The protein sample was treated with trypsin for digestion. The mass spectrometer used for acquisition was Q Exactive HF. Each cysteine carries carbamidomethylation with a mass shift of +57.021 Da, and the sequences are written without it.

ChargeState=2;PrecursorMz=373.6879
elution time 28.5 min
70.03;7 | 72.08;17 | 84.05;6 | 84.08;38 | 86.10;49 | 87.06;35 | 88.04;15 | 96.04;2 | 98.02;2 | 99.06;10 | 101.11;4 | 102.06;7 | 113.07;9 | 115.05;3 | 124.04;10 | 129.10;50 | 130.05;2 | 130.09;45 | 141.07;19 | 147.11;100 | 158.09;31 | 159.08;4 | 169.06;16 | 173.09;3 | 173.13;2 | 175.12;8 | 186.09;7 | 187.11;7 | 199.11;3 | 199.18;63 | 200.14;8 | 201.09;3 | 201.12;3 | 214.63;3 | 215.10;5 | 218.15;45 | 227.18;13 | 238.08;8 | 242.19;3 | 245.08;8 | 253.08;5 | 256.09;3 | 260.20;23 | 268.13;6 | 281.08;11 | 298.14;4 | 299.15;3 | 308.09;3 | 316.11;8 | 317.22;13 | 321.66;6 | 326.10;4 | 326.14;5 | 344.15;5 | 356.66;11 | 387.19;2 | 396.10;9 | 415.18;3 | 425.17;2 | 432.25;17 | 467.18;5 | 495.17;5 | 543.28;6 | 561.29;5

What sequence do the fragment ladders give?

For precursor m/z 373.6879 and charge 2+: neutral mass 745.361 Da.

y series (read from the C-terminus; start 19.018, water plus a proton):
y1 147.11: +128.09 = K
y2 218.15: +71.04 = A
y3 317.22: +99.07 = V
y4 432.25: +115.03 = D
y5 561.29: +129.04 = E
Step from the final y ion to the whole peptide (MH+): 185.08 = tentatively A + N, or G + Q, order unknown

These singly charged ions give only part of the sequence: {185.08}EDVAK.

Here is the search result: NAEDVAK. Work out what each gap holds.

185.08 = NA (calculated 185.080)
Total: 745.361 Da calculated, 745.361 Da from the precursor.

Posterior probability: 0.99
Interpreted peaks:
- 147.11: y1
- 218.15: y2
- 317.22: y3
- 432.25: y4
- 561.29: y5
- 186.09: b2
- 129.10: y1-H2O
- 130.09: y1-NH3
- 200.14: y2-H2O
- 201.12: y2-NH3
- 543.28: y5-H2O
- 169.06: b2-NH3
- 87.06: a1
- 158.09: a2
- 173.09: internal AE-CO
- 187.11: internal DV-CO
- 201.09: internal AE
- 215.10: internal DV
- 245.08: internal ED
- 316.11: internal AED
- 326.14: internal EDV-H2O
- 344.15: internal EDV
- 415.18: internal AEDV
- 72.08: imm V
- 84.05: imm E-H2O
- 84.08: imm K-NH3
- 88.04: imm D
- 101.11: imm K
- 102.06: imm E